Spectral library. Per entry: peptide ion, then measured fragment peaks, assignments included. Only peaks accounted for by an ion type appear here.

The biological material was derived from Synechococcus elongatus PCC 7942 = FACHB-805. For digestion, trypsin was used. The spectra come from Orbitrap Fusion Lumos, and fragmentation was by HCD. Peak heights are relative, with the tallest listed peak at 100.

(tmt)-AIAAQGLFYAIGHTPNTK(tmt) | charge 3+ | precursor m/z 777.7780
110.0714	50	imm. H
120.0809	37	imm. F
136.0759	33	imm. Y
167.0930	11	int GH-CO
171.1131	2	int GL
195.0880	17	int GH
211.1193	3	int HT-CO
230.1706	30	tag ion
235.1085	2	int YA
239.1143	12	int HT
273.2129	5	a1
278.1251	2	int GHT-H2O
283.1446	4	int FY-CO
296.1358	12	int GHT
301.2078	12	b1
308.1721	3	int IGH
311.1396	5	int FY
344.7138	4	y4 2+
376.2762	10	y1
382.1767	3	int FYA
386.2968	4	a2
395.2374	2	y5 2+
409.2196	3	int IGHT
414.2923	12	b2
454.7618	8	y6-H2O 2+
463.7668	3	y6 2+
477.3241	10	y2
483.2724	5	y7-H2O 2+
485.3290	13	b3
492.2771	2	y7 2+
539.8142	3	y8-H2O 2+
556.3662	14	b4
574.3411	2	y3-NH3
591.3674	8	y3
656.4305	2	a5
670.4092	2	y4-H2O
671.3921	2	y4-NH3
684.4258	12	b5
688.4202	100	y4
741.4468	39	b6
771.4585	3	y5-H2O
771.7767	4	parent-H2O 3+
771.9389	2	b13 2+
789.4675	28	y5
822.4621	2	b14 2+
826.5350	5	a7
854.5308	33	b7
908.5164	2	y6-H2O
926.5265	6	y6
965.5367	3	y7-H2O
973.6056	2	a8
983.5482	15	y7
1001.5990	23	b8
1079.5978	2	y8-NH3
1096.6333	4	y8
1136.6696	2	a9
1164.6632	9	b9
1167.6700	4	y9
1235.6990	12	b10
1330.7368	2	y10
1348.7832	4	b11
1405.8059	7	b12
How sure: 99%

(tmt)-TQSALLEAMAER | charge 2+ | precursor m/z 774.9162
112.0872	7	imm. R-NH3
158.0926	12	y1-NH3
175.1192	79	y1
230.1706	100	tag ion
287.1357	10	y2-NH3
303.2233	19	a1
304.1622	4	y2
331.2184	32	b1
358.1732	7	y3-NH3
375.1994	7	y3
431.2836	5	a2
459.2768	14	b2
506.2390	4	y4
546.3103	14	b3
577.2768	22	y5
589.3488	5	a4
617.3455	20	b4
702.4349	5	a5
706.3190	5	y6
730.4307	39	b5
765.9102	17	parent-H2O 2+
766.4108	21	parent-NH3 2+
819.4052	10	y7
843.5137	18	b6
932.4856	8	y8
972.5569	17	b7
1003.5234	9	y9
1043.5940	15	b8
1090.5559	15	y10
1218.6213	19	y11
How sure: 99%